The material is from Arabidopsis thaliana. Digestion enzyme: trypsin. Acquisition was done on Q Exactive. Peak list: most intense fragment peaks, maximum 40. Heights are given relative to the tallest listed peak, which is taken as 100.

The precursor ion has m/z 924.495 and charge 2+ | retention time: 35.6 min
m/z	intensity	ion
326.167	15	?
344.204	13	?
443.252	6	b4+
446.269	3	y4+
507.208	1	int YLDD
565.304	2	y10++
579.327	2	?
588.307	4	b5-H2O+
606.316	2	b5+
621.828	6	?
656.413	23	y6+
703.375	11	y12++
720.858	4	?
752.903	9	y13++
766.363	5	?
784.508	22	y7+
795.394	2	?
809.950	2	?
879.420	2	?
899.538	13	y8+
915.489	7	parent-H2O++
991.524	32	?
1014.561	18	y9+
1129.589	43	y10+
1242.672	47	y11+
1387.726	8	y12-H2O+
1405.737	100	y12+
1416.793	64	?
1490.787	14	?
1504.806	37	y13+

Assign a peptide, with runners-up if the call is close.
ETIVYLDDDKPITIGR, 99%

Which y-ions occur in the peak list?
y4, y6, y7, y8, y9, y10, y11, y12 and y13.

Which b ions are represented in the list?
b4 and b5.

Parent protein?
Lycopene epsilon cyclase, chloroplastic (LUT2, Q38932), residues 169 to 184; the same sequence is also encoded elsewhere (other genes: 4).

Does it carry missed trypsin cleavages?
Zero.